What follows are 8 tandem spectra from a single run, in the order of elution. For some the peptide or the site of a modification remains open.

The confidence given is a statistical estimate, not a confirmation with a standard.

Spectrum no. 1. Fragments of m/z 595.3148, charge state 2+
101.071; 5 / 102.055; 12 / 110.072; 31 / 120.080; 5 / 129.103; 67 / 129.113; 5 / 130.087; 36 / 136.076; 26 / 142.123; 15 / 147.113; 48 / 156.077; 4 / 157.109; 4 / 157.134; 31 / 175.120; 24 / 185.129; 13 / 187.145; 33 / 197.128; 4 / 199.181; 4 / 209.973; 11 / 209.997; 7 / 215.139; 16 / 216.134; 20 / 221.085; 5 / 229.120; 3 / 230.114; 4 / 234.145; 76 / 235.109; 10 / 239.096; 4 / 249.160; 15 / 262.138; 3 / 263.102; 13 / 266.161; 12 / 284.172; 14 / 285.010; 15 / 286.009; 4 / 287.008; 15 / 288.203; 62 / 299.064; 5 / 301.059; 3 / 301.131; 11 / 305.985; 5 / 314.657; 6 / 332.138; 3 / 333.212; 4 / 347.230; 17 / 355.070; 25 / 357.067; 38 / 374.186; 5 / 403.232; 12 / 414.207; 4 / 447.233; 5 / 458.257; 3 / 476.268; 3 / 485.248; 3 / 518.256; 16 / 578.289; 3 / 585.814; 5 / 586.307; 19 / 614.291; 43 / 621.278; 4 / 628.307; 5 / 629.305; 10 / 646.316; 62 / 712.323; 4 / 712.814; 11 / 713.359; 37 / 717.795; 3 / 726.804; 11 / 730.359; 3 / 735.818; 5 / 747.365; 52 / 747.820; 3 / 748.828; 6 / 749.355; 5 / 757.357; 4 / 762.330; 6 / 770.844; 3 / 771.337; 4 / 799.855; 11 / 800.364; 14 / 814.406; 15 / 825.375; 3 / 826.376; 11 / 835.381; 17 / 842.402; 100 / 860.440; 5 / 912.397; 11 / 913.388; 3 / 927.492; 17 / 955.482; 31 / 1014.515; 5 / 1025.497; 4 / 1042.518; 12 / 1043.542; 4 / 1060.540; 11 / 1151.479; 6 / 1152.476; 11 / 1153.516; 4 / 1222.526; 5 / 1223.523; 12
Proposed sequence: RQEAEVELSK as its M+1 isotope
How sure: 99%
Explained intensity: 41%
From protein: Toxic anion resistance protein (CD630_23360, Q185L1)
Labelled peaks: 101.071 (imm. Q); 102.055 (imm. E); 129.103 (y1-H2O+); 129.113 (a1+); 130.087 (y1-NH3+); 147.113 (y1+); 216.134 (y2-H2O+); 234.145 (y2+); 347.230 (y3+); 414.207 (b3+); 458.257 (y4-H2O+); 476.268 (y4+); 485.248 (b4+); 585.814 (precursor-H2O++); 586.307 (precursor-NH3++); 614.291 (b5+); 713.359 (b6+); 814.406 (a7+); 825.375 (b7-NH3+); 826.376 (b7-NH3+ isotope); 842.402 (b7+); 927.492 (a8+); 955.482 (b8+); 1014.515 (y9-H2O+); 1025.497 (b9-NH3+); 1042.518 (b9+)

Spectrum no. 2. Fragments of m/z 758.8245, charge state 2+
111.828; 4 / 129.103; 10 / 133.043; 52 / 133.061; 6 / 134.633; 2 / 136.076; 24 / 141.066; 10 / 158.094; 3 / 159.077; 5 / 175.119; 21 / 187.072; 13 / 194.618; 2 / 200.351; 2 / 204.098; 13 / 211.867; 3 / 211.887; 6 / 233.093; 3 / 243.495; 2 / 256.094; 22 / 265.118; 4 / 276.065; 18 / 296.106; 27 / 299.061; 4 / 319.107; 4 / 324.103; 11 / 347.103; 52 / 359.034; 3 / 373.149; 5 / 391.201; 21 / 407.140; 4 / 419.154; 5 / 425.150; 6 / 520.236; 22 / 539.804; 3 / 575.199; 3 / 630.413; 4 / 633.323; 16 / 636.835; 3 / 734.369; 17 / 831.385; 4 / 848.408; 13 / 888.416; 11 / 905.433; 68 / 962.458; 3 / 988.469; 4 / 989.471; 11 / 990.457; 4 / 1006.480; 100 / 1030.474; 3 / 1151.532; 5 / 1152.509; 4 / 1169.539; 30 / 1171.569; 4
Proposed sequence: ADC(cam)YTGNTIESER as its M+1 isotope
How sure: 99%
Explained intensity: 77%
Labelled peaks: 133.043 (imm. C(cam)); 136.076 (imm. Y); 158.094 (y1-NH3+); 159.077 (a2+); 175.119 (y1+); 187.072 (b2+); 265.118 (internal YT); 276.065 (internal DC(cam)); 296.106 (internal C(cam)Y-CO); 319.107 (a3+); 324.103 (internal C(cam)Y); 347.103 (b3+); 407.140 (internal C(cam)YT-H2O); 425.150 (internal C(cam)YT); 520.236 (y4+); 633.323 (y5+); 734.369 (y6+); 831.385 (y7-NH3+); 848.408 (y7+); 905.433 (y8+); 988.469 (y9-H2O+); 989.471 (y9-H2O+ isotope); 1006.480 (y9+); 1151.532 (y10-H2O+); 1152.509 (y10-NH3+); 1169.539 (y10+)

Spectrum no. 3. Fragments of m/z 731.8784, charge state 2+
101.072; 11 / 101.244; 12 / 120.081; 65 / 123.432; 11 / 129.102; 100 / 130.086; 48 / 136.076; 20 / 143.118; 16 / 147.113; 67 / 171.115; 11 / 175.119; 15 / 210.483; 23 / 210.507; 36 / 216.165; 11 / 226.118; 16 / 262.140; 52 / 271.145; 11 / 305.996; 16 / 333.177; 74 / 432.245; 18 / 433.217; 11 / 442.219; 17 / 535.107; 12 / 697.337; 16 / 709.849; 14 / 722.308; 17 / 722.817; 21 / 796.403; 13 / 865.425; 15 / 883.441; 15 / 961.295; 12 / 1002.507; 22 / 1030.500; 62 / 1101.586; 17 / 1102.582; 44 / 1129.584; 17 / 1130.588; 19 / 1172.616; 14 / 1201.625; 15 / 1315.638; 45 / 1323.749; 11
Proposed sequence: RNNPSQVSFVADK as its M+1 isotope
How sure: 99%
Explained intensity: 73%
From protein: Deoxyribonuclease (CD630_35390, Q181D6)
Labelled peaks: 101.072 (imm. Q); 120.081 (imm. F); 129.102 (y1-H2O+); 130.086 (y1-NH3+); 143.118 (internal VA-CO); 147.113 (y1+); 171.115 (internal VA); 262.140 (y2+); 333.177 (y3+); 432.245 (y4+); 433.217 (b8-H2O++); 442.219 (b8++); 697.337 (b6+); 796.403 (b7+); 865.425 (b8-H2O+); 883.441 (b8+); 1002.507 (a9+); 1030.500 (b9+); 1101.586 (a10+); 1102.582 (a10+ isotope); 1129.584 (b10+); 1130.588 (b10+ isotope); 1315.638 (b12+)

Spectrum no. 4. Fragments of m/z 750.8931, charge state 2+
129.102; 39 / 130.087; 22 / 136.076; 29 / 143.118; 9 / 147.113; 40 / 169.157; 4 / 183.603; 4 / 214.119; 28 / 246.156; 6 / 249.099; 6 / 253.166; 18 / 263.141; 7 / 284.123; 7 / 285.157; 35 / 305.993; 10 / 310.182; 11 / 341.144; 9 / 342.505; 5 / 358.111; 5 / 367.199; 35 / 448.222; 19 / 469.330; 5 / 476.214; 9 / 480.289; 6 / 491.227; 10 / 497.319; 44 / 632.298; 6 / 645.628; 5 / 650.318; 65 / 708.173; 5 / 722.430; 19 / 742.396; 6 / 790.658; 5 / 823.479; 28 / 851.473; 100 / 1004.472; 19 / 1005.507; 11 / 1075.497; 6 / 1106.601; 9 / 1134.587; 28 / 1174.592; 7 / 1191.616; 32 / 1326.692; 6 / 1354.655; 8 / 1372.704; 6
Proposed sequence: (cam)-IRVAPQEPGEGYK
How sure: 40%
Labelled peaks: 129.102 (y1-H2O+); 130.087 (y1-NH3+); 136.076 (imm. Y); 143.118 (a1+); 147.113 (y1+); 284.123 (internal EPG); 310.182 (y2+); 341.144 (internal PGEG); 367.199 (y3+); 480.289 (b4-NH3+); 497.319 (b4+); 632.298 (y6-H2O+); 650.318 (y6+); 722.430 (b6+); 823.479 (a7+); 851.473 (b7+); 1004.472 (y9+); 1075.497 (y10+); 1106.601 (a10+); 1134.587 (b10+); 1174.592 (y11+); 1191.616 (b11+); 1354.655 (b12+)

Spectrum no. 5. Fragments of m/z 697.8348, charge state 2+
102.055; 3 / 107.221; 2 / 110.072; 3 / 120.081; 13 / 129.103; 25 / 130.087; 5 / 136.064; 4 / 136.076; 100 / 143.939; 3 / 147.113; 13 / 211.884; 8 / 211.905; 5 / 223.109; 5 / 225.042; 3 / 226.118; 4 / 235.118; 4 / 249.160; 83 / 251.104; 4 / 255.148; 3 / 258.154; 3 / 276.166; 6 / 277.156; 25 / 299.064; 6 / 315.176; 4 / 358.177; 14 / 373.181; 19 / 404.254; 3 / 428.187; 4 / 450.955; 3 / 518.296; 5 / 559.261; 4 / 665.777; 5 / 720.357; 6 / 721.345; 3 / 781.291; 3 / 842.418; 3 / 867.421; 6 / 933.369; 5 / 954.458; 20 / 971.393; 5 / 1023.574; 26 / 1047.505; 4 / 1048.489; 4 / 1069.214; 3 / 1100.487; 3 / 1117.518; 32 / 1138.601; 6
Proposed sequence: YIYSFSDNKEK as its M+1 isotope
How sure: 99%
Explained intensity: 68%
From protein: Uncharacterized protein (CD630_27160, Q183F1)
Labelled peaks: 102.055 (imm. E); 120.081 (imm. F); 129.103 (y1-H2O+); 130.087 (y1-NH3+); 136.076 (imm. Y); 147.113 (y1+); 223.109 (internal YS-CO); 249.160 (a2+); 251.104 (internal YS); 277.156 (b2+); 404.254 (y3+); 518.296 (y4+); 559.261 (y9++); 720.357 (y6+); 867.421 (y7+); 954.458 (y8+); 1117.518 (y9+)

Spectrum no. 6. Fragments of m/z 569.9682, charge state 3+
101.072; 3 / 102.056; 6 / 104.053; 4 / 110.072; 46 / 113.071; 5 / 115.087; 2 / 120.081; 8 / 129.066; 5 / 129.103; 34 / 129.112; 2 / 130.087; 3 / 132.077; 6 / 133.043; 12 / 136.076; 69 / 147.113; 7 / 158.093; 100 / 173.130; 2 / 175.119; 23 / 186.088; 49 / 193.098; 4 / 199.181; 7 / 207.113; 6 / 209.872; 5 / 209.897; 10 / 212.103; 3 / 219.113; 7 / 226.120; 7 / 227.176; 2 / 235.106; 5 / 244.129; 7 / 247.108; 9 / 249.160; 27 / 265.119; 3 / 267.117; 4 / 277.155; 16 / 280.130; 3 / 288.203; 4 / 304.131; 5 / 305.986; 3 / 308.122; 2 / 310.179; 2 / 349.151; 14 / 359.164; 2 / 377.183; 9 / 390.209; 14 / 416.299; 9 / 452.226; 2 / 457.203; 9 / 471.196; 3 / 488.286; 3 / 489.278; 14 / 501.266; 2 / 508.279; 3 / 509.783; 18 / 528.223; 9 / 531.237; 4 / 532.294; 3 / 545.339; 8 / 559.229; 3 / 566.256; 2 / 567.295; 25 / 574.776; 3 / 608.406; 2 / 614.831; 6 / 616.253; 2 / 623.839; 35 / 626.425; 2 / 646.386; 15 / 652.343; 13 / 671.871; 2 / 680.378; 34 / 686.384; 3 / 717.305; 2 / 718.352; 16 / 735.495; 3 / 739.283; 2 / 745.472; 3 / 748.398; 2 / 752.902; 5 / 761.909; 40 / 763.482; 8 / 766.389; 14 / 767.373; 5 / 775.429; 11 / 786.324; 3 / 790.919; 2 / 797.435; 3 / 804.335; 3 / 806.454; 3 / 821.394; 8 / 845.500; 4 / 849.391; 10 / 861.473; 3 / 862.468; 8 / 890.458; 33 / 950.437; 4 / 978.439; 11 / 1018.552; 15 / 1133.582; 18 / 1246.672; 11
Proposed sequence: (cam)-GAYLLDKDETEKIR
How sure: 85%
Explained intensity: 60%
From protein: Aldehyde-alcohol dehydrogenase (adhE1, Q184F6)
Labelled peaks: 102.056 (imm. E); 129.112 (imm. R); 136.076 (imm. Y); 158.093 (a2+); 175.119 (y1+); 186.088 (b2+); 199.181 (internal LL-CO); 207.113 (internal AY-CO); 227.176 (internal LL); 235.106 (internal AY); 244.129 (internal DK); 249.160 (internal YL-CO); 277.155 (internal YL); 288.203 (y2+); 349.151 (b3+); 416.299 (y3+); 501.266 (y8-NH3++); 508.279 (y12+++); 509.783 (y8++); 545.339 (y4+); 567.295 (y9++); 614.831 (y10-H2O++); 623.839 (y10++); 646.386 (y5+); 671.871 (y11-NH3++); 680.378 (y11++); 752.902 (y12-H2O++); 761.909 (y12++); 775.429 (y6+); 797.435 (y13++); 890.458 (y7+); 1018.552 (y8+); 1133.582 (y9+); 1246.672 (y10+)

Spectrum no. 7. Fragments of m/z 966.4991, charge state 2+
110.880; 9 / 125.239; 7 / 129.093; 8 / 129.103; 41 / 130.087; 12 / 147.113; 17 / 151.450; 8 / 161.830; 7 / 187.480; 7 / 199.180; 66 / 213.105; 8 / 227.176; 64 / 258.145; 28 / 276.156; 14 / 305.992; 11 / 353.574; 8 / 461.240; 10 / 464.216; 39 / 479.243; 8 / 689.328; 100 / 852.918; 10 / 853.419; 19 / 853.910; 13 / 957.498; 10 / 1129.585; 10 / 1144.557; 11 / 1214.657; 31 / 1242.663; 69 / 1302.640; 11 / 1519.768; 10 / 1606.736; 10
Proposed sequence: LIVSTDASGREIPQGMEK as its M+1 isotope
How sure: 90%
Explained intensity: 76%
From protein: Stage V sporulation protein D (Sporulation-specific penicillin-binding protein) (spoVD, Q182Z0)
Labelled peaks: 129.103 (y1-H2O+); 130.087 (y1-NH3+); 147.113 (y1+); 199.180 (a2+); 227.176 (b2+); 258.145 (y2-H2O+); 276.156 (y2+); 464.216 (y4+); 689.328 (y6+); 852.918 (y16++); 853.419 (y16++ isotope); 957.498 (precursor-NH3++); 1129.585 (b11+); 1242.663 (b12+); 1302.640 (y12+)

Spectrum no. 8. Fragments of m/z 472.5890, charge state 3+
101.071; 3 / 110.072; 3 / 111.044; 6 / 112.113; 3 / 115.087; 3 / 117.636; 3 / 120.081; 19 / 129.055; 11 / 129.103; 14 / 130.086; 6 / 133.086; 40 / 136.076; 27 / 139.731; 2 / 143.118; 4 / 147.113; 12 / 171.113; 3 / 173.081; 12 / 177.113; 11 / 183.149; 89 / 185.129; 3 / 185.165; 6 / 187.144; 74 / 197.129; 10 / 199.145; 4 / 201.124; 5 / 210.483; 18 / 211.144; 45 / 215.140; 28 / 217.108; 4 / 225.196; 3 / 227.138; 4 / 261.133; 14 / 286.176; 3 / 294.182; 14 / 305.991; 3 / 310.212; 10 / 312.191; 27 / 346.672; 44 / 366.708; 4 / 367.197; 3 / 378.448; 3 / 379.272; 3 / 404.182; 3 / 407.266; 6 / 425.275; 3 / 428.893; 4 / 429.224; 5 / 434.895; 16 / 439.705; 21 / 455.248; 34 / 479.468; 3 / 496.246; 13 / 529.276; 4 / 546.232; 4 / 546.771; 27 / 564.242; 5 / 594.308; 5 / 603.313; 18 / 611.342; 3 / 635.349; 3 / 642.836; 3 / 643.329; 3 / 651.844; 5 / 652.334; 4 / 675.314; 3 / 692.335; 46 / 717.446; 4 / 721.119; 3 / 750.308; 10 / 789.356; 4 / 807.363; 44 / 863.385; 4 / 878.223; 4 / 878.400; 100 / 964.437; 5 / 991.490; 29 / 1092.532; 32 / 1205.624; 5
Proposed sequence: IPLTIADYD(-h2o)REK
How sure: 70%
Next best: IPLTIADYDRE(-h2o)K (15%)
The site of the modification is ambiguous.
From protein: Ferredoxin--NADP(+) reductase subunit alpha (CD630_15360, Q18C55)
Labelled peaks (top candidate): 129.103 (y1-H2O+); 130.086 (y1-NH3+); 136.076 (imm. Y); 147.113 (y1+); 183.149 (a2+); 185.129 (internal IA); 187.144 (internal LT-CO); 197.129 (internal LT-H2O); 211.144 (b2+); 215.140 (internal LT); 286.176 (internal TIA); 294.182 (internal PLT-H2O); 312.191 (internal PLT); 346.672 (y5++); 404.182 (y6++); 407.266 (b4-H2O+); 425.275 (b4+); 434.895 (y11+++); 439.705 (y7++); 496.246 (y8++); 529.276 (y4+); 546.232 (internal YD(-h2o)RE); 546.771 (y9++); 594.308 (y10-H2O++); 603.313 (y10++); 611.342 (internal PLTIAD); 642.836 (y11-H2O++); 643.329 (y11-NH3++); 651.844 (y11++); 675.314 (y5-NH3+); 692.335 (y5+); 789.356 (y6-H2O+); 807.363 (y6+); 878.400 (y7+); 991.490 (y8+); 1092.532 (y9+); 1205.624 (y10+)

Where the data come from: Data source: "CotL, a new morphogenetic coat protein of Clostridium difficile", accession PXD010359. Species sampled: Clostridioides difficile 630. Experimental condition: strain: 630; material: spores; extract: total spore proteins, urea 8 M. The proteins underwent trypsin digestion. Acquisition: HCD on Q Exactive HF.